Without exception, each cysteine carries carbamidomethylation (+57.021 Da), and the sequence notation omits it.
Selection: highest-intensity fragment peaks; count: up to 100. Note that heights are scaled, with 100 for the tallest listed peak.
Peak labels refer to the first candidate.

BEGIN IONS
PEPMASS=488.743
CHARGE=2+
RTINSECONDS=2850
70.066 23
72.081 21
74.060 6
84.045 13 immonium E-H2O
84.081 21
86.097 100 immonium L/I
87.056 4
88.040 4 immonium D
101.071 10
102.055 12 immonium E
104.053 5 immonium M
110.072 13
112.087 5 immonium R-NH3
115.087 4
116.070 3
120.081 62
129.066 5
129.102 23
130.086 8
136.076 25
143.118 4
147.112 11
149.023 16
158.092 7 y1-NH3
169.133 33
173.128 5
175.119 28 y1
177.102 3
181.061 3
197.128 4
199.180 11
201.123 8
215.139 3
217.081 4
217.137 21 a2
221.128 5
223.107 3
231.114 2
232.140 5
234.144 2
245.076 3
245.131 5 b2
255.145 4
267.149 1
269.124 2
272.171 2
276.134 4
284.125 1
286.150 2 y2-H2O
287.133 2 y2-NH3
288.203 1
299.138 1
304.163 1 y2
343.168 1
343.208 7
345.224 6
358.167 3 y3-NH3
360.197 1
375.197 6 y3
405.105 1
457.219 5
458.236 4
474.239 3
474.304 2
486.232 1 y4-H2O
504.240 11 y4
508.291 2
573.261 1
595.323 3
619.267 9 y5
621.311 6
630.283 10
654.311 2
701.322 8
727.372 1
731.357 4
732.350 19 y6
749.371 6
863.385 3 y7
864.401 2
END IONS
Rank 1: LMLDEAER (99%)
Elemental formula: C40H69N11O15S
Monoisotopic mass: 975.4695 Da
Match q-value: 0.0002
Protein match: T-complex protein 1 subunit delta (G4VHD9)
Species: Schistosoma mansoni
Observed mass: 975.471 Da

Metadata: The biological source of the sample is Schistosoma mansoni. Proteins were subjected to digestion with trypsin.